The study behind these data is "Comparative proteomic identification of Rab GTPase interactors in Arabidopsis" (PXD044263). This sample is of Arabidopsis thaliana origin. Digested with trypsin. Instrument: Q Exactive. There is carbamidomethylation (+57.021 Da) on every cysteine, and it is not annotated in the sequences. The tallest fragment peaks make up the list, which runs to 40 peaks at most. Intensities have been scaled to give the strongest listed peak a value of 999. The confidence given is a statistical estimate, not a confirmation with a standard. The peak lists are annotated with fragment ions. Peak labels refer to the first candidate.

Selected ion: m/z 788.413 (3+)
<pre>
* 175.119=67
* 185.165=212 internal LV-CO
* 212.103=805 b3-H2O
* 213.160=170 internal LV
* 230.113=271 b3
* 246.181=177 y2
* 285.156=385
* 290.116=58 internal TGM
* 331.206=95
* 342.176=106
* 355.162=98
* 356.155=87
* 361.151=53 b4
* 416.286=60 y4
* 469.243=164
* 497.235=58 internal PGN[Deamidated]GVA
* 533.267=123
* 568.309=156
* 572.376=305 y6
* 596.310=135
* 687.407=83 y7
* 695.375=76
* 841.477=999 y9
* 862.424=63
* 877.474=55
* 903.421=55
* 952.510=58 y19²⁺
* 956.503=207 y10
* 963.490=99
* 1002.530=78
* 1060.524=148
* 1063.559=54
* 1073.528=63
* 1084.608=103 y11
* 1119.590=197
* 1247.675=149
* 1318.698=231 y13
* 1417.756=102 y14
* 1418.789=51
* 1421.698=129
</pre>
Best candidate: ATGMVGSQTLVAYKDPGN[Deamidated]GVAVVK
Est. probability: 0.98
Modifications: deamidation on N18; Calculated monoisotopic mass: 2362.2202 Da; Bond coverage: 12 of 23; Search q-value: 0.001; Neutral mass: 2362.217 Da